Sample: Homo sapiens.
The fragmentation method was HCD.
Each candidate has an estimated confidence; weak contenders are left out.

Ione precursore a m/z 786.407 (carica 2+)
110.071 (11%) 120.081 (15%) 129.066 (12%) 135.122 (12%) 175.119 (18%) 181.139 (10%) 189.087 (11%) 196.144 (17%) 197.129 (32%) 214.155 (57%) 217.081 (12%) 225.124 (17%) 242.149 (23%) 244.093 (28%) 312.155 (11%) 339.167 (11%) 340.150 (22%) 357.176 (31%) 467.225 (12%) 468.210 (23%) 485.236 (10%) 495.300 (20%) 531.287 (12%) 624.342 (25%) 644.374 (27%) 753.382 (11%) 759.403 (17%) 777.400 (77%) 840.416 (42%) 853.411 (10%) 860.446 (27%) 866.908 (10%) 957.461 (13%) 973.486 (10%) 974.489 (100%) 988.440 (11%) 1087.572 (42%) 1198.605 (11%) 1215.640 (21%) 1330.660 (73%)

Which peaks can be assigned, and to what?
- 175.119: y1 +R
- 531.287: y4 +NLE
- 644.374: y5 +L
- 759.403: y6 +D
- 860.446: y7 +T
- 974.489: y8 +N
- 1087.572: y9 +I
- 1215.640: y10 +Q
- 1330.660: y11 +D
- 242.149: b2 +QI
- 357.176: b3 +D
- 485.236: b4 +Q
- 957.461: y8-NH3
- 1198.605: y10-NH3
- 225.124: b2-NH3
- 339.167: b3-H2O
- 340.150: b3-NH3
- 467.225: b4-H2O
- 468.210: b4-NH3
- 214.155: a2
- 777.400: parent-H2O²⁺
- 189.087: int TD-CO
- 217.081: int TD
- 244.093: int DQ

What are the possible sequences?
  QIDQINTDLNLER (99%)